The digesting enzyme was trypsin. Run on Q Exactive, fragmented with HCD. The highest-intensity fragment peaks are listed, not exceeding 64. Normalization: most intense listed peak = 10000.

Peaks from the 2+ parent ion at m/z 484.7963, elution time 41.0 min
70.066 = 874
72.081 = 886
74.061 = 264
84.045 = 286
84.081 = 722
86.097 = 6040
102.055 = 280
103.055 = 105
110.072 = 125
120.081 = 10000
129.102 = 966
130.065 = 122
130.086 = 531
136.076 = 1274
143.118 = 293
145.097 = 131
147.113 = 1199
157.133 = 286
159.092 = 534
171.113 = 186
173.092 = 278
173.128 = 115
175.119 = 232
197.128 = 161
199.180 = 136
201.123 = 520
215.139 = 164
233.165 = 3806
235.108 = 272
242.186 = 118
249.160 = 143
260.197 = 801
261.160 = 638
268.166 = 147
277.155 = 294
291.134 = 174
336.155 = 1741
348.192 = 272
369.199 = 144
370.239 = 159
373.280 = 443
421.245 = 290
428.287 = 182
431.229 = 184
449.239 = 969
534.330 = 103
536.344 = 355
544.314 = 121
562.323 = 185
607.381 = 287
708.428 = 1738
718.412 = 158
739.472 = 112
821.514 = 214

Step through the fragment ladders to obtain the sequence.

Precursor record: m/z 484.7963 | charge 2+ | neutral mass 967.578 Da.

Here is the y series, read from the C-terminus and starting from water plus a proton (19.018):
y1 147.113: +128.095 = K
y2 260.197: +113.084 = L/I
y3 373.280: +113.083 = L/I
y4 536.344: +163.064 = Y
y5 607.381: +71.037 = A
y6 708.428: +101.047 = T
y7 821.514: +113.086 = L/I
Between the last y ion and the whole peptide (MH+): 147.07 = F

The assignment is FLTAYLIK, and calculation gives its mass as 967.574 Da. Note that the steps do not separate L from I.

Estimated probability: 99%
Fragment ions:
74.06  imm T
84.08  imm K-NH3
86.10  imm L/I
120.08  imm F
129.10  y1-H2O+
130.09  y1-NH3+
136.08  imm Y
145.10  internal-TA-CO
147.11  y1+
173.09  internal-TA
197.13  internal-LT-H2O
215.14  internal-LT
233.17  a2+
235.11  internal-AY
242.19  y2-H2O+
249.16  internal-YL-CO
260.20  y2+
261.16  b2+
277.16  internal-YL
336.16  internal-TAY
348.19  internal-AYL
373.28  y3+
449.24  internal-LTAY
536.34  y4+
607.38  y5+
708.43  y6+
821.51  y7+